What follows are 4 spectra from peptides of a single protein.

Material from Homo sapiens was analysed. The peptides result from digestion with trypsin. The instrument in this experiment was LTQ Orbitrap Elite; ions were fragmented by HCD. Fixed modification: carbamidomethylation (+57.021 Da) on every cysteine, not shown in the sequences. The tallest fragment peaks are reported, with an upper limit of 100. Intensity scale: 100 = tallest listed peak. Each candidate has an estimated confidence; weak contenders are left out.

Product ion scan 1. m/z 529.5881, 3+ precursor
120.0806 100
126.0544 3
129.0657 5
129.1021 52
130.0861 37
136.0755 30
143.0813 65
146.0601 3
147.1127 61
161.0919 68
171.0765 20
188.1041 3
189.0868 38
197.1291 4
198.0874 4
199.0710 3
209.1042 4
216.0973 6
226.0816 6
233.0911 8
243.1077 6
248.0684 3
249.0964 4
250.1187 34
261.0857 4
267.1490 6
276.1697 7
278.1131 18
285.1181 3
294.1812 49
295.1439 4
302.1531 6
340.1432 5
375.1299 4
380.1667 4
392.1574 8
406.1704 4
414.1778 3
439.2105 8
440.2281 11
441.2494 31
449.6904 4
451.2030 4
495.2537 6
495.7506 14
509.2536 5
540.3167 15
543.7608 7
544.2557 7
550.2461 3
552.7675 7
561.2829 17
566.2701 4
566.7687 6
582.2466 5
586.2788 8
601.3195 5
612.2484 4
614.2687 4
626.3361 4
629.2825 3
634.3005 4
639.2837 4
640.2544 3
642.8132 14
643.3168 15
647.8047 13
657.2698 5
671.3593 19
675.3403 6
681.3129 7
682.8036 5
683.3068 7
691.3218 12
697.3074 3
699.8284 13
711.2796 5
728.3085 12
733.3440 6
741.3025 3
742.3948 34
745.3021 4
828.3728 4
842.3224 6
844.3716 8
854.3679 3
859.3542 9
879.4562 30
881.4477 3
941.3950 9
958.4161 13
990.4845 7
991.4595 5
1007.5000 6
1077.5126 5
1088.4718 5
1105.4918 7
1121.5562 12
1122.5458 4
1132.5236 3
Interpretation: STNYNQHAMVFFK (99%)
Fragment assignments: y1 at 147.1127, y2 at 294.1812, y3 at 441.2494, y4 at 540.3167, y5 at 671.3593, y6 at 742.3948, y7 at 879.4562, y7++ at 440.2281, y9 at 1121.5562, y9++ at 561.2829, y10++ at 642.8132, y11++ at 699.8284, b2 at 189.0868, y1-H2O at 129.1021, y1-NH3 at 130.0861, y2-H2O at 276.1697, y8-NH3 at 990.4845, y8-NH3++ at 495.7506, y9-NH3++ at 552.7675, y10-NH3++ at 634.3005, y11-NH3++ at 691.3218, b2-H2O at 171.0765, b3-H2O at 285.1181, b7-H2O++ at 414.1778, b8-H2O++ at 449.6904, a2 at 161.0919, internal TN-CO at 188.1041, internal TN-H2O at 198.0874, internal HA at 209.1042, internal TN at 216.0973, internal NQ at 243.1077, internal NY-CO at 250.1187, internal FF-CO at 267.1490, internal NY at 278.1131, internal FF at 295.1439, internal AMV at 302.1531, internal HAM at 340.1432, internal NQH at 380.1667, internal NYN at 392.1574, internal YNQ at 406.1704, internal HAMV at 439.2105, internal NQHA at 451.2030, imm(F) at 120.0806, imm(Y) at 136.0755, y10++ M+1 at 643.3168

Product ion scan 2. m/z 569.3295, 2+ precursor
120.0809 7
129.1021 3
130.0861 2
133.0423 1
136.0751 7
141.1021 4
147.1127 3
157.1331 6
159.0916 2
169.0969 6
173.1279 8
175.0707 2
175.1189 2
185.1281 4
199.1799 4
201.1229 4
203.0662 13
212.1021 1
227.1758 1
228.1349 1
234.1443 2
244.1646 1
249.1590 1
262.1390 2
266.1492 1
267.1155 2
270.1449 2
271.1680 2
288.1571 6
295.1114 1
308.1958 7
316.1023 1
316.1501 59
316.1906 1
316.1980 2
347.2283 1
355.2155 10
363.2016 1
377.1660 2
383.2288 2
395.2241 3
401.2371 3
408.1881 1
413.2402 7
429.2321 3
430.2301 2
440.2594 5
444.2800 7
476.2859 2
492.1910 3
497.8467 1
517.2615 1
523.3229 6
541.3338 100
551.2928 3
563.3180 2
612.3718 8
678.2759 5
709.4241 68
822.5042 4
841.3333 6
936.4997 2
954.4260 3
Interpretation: SDLIPAPPLSK (99%)
Fragment assignments: y1 at 147.1127, y2 at 234.1443, y3 at 347.2283, y4 at 444.2800, y5 at 541.3338, y5++ at 271.1680, y6 at 612.3718, y7 at 709.4241, y7++ at 355.2155, y8 at 822.5042, b2 at 203.0662, b3 at 316.1501, b4 at 429.2321, y1-H2O at 129.1021, y1-NH3 at 130.0861, y5-H2O at 523.3229, a2 at 175.0707, a3 at 288.1571, a4 at 401.2371, internal PA-CO at 141.1021, internal PA at 169.0969, internal LS-CO at 173.1279, internal LI-CO at 199.1799, internal LS at 201.1229, internal LI at 227.1758, internal PAP at 266.1492, internal PPL at 308.1958, internal PAPP at 363.2016, internal PAPPL at 476.2859, internal PAPPLS at 563.3180

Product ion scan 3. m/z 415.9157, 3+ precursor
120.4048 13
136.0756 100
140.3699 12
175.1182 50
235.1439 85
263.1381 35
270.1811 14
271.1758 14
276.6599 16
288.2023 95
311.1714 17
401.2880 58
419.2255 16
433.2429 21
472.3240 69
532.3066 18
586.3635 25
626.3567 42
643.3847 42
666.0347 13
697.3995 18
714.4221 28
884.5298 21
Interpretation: YVVGLAGNAILR (99%)
Fragment assignments: y1 at 175.1182, y2 at 288.2023, y3 at 401.2880, y4 at 472.3240, y5 at 586.3635, y6 at 643.3847, y7 at 714.4221, y9 at 884.5298, b2 at 263.1381, b4 at 419.2255, b5 at 532.3066, y2-NH3 at 271.1758, y6-NH3 at 626.3567, y7-NH3 at 697.3995, a2 at 235.1439, internal VGL at 270.1811, imm(Y) at 136.0756

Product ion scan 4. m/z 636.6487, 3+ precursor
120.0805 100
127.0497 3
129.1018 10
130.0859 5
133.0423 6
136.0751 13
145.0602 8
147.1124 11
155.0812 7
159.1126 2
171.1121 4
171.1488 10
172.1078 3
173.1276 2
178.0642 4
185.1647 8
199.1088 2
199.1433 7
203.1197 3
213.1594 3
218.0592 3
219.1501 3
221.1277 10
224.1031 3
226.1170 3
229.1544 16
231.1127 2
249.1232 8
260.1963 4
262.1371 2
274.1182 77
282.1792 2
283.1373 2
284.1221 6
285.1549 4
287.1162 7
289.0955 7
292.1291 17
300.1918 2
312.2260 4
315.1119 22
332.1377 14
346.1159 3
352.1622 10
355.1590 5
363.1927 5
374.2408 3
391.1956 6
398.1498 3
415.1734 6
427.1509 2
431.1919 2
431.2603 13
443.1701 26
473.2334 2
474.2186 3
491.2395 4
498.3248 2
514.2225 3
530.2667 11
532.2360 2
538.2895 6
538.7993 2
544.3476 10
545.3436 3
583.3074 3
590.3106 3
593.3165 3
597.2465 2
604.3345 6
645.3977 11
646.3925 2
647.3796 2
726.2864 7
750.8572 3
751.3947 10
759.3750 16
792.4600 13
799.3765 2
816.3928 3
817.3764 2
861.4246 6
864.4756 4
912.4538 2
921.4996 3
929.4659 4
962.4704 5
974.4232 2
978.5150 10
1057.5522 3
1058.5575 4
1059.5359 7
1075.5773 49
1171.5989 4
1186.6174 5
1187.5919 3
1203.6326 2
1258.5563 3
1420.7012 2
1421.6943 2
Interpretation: [Carbamyl]-TFVPGCQPGEFTLGNIK (90%)
Fragment assignments: y1 at 147.1124, y2 at 260.1963, y3 at 374.2408, y4 at 431.2603, y5 at 544.3476, y6 at 645.3977, y7 at 792.4600, y8 at 921.4996, y9 at 978.5150, y10 at 1075.5773, y10++ at 538.2895, y11 at 1203.6326, y13 at 1420.7012, y14++ at 759.3750, b1 at 145.0602, b2 at 292.1291, b3 at 391.1956, y1-H2O at 129.1018, y1-NH3 at 130.0859, y10-H2O at 1057.5522, y10-NH3 at 1058.5575, y11-NH3 at 1186.6174, y11-H2O++ at 593.3165, y14-NH3++ at 750.8572, b2-H2O at 274.1182, internal PG at 155.0812, internal LG at 171.1121, internal GC at 218.0592, internal FT-CO at 221.1277, internal QP at 226.1170, internal FT-H2O at 231.1127, internal FT at 249.1232, internal QPG at 283.1373, internal PGE at 284.1221, internal LGN at 285.1549, internal CQ at 289.0955, internal PGC at 315.1119, internal GCQ at 346.1159, internal PGEF at 431.1919, internal PGCQ at 443.1701, internal PGEFT at 532.2360, internal PGCQPG at 597.2465, imm(F) at 120.0805, imm(C(cam)) at 133.0423, y13 M+1 at 1421.6943

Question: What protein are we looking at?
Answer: Neutrophil gelatinase-associated lipocalin (LCN2, P80188).

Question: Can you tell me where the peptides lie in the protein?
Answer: SDLIPAPPLSK (25-35), YVVGLAGNAILR (52-63), TFVPGCQPGEFTLGNIK (102-118), STNYNQHAMVFFK (132-144).

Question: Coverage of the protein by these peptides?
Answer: They account for 53 of the protein's 198 residues (27%).